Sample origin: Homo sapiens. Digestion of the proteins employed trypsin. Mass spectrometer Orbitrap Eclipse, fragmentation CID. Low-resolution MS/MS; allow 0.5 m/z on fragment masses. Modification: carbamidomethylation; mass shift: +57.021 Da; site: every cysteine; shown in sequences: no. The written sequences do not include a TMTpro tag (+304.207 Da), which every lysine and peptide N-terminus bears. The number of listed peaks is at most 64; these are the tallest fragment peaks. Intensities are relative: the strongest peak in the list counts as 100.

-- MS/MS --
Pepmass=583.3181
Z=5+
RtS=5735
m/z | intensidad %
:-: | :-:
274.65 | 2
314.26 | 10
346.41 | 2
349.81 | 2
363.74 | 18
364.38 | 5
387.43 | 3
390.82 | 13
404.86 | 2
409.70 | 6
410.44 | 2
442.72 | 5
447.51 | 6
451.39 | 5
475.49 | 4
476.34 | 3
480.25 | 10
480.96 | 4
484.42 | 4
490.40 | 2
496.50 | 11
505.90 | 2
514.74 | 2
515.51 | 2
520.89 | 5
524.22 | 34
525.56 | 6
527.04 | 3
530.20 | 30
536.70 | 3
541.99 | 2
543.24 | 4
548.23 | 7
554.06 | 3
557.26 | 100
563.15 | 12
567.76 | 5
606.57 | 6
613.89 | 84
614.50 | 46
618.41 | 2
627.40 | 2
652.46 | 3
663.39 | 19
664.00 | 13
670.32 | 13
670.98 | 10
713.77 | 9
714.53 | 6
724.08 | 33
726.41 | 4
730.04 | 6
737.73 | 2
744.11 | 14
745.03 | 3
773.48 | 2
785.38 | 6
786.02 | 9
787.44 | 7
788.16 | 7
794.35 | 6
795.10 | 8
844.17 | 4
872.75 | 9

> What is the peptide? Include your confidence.
GQHVPGSPFQFTVGPLGEGGAHK
Probability correct: 99%

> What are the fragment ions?
mz,ion
314.26,b_3 2+
363.74,b_4 2+
451.39,y_1
480.25,y_7 2+
490.40,b_2
613.89,y_10 2+
627.40,b_3
663.39,y_11 2+
670.32,b_10 2+
713.77,y_12 2+
726.41,b_4
744.11,b_11 2+
773.48,y_5
787.44,y_13 2+
872.75,b_14 2+

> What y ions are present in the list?
y1, y5, y7, y10, y11, y12 and y13.